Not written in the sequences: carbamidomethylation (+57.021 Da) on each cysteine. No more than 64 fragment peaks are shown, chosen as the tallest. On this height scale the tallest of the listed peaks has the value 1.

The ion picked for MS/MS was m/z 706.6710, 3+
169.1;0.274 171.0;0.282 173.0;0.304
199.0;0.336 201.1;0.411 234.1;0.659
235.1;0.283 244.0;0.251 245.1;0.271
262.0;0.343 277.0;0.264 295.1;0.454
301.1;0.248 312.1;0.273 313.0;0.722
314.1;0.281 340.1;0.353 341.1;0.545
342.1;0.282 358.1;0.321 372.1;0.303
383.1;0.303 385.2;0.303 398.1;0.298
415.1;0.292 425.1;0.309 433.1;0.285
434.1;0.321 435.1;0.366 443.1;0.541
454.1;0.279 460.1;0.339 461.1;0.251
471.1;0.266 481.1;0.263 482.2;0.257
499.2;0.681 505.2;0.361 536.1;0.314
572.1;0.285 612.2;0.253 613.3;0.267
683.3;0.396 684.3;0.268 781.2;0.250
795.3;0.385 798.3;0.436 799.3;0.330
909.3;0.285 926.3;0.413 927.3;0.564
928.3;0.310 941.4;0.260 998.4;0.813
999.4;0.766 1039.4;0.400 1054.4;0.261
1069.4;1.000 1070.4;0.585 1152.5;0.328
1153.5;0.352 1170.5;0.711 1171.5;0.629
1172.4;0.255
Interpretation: ESNFEIDITAAEDAINHTK
Estimated confidence: 99%
Other possibilities: none
Modified residues: none
Monoisotopic mass: 2116.9913 Da
Precursor mass error: -0.1 ppm
Explained intensity: 35%
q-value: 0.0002
Protein's organism: Trichodesmium erythraeum
Observed mass: 2116.991 Da
Stretches of unproven order: E1-I8, H17-K19
Explained peaks: 313.0 -> b3-H2O; 385.2 -> y3; 460.1 -> b4-H2O; 481.1 -> y4-H2O; 499.2 -> y4; 612.2 -> y5; 683.3 -> y6; 781.2 -> y7-NH3; 798.3 -> y7; 909.3 -> y8-H2O; 927.3 -> y8; 928.3 -> y8 M+1; 998.4 -> y9; 1069.4 -> y10; 1070.4 -> y10 M+1; 1170.5 -> y11; 1171.5 -> y11 M+1

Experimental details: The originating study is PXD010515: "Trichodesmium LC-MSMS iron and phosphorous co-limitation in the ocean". The sample material stems from Trichodesmium erythraeum IMS101. Sample details: strain: IMS101. enzyme=trypsin. Recorded on Orbitrap Fusion. Expect fragment mass errors of up to 0.5 m/z.